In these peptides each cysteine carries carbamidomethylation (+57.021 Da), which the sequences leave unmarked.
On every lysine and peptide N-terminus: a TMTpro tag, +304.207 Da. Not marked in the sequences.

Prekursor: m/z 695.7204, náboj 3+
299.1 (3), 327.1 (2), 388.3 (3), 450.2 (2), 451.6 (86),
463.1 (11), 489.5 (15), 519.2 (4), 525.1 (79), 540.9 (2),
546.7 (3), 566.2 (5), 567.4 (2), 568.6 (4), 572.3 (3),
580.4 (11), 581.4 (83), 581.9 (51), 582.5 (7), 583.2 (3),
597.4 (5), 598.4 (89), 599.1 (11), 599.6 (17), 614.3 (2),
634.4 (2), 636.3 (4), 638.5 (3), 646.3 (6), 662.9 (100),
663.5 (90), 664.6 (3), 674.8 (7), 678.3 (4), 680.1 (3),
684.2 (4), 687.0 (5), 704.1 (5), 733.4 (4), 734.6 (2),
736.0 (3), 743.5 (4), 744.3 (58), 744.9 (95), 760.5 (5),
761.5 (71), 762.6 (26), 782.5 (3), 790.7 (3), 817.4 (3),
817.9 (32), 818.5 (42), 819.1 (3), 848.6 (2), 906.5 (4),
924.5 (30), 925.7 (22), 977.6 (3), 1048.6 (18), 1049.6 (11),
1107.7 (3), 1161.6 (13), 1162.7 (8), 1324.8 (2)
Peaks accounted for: 463.1 y4++ | 489.5 b6++ | 525.1 b7++ | 580.4 y2-H2O | 581.4 b8++ | 598.4 y2 | 634.4 b3 | 662.9 b9++ | 733.4 b4 | 743.5 y3-H2O | 744.3 b10++ | 761.5 y3 | 762.6 y3 isotope | 817.9 b11++ | 848.6 b5 | 906.5 y4-H2O | 924.5 y4 | 925.7 y4 isotope | 977.6 b6 | 1048.6 b7 | 1049.6 b7 isotope | 1161.6 b8 | 1162.7 b8 isotope | 1324.8 b9
Candidate: TDIVDEAIYYFK, secure
Calculated mass: 2084.1327 Da
Mass error: +3.2 ppm
Share of listed intensity explained: 58%
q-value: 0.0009
Protein: Actin-related protein 2/3 complex subunit 3 (Arpc3, Q9JM76)
Organism: Mus musculus
Residues the ladder does not order: T1-I3

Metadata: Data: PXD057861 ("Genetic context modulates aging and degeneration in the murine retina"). Sample organism: Mus musculus. Conditions of this sample: material: retina; mixed conditions: nine mouse strains at 4, 12 and 18 months, both sexes, plus pooled carrier channel. Cleaved with trypsin. Instrument = Orbitrap Eclipse; fragmentation = CID. Expect fragment mass errors of up to 0.5 m/z.